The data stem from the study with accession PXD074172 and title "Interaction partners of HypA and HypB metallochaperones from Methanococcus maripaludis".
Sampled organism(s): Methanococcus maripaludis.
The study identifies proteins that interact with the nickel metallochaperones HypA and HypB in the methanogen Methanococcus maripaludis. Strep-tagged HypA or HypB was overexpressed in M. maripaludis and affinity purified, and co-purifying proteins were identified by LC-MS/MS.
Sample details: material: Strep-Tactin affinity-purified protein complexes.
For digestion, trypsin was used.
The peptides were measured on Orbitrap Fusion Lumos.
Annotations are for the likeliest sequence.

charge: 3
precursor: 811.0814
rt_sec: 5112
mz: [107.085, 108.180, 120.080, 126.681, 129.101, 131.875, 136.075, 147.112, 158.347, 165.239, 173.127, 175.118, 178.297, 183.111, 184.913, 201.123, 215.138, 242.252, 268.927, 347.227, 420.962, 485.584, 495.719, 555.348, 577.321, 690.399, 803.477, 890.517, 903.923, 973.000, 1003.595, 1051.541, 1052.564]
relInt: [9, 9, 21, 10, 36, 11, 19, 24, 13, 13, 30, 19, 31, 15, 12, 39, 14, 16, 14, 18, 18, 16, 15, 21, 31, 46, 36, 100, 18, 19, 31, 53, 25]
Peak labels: 147.11 (y1 +K), 347.23 (y3 +SL), 577.32 (y5 +TE), 690.40 (y6 +I), 803.48 (y7 +I), 890.52 (y8 +S), 1003.60 (y9 +I), 555.35 (b5), 129.10 (y1-H2O)
Rank 1: LKDVVDEEDANEAISIITESLK (fairly confident, 90%)
Bond coverage: 8 of 21; Observed mass: 2430.222 Da; Order not shown by the fragments: L1-V5, D6-A13, T18-E19, S20-L21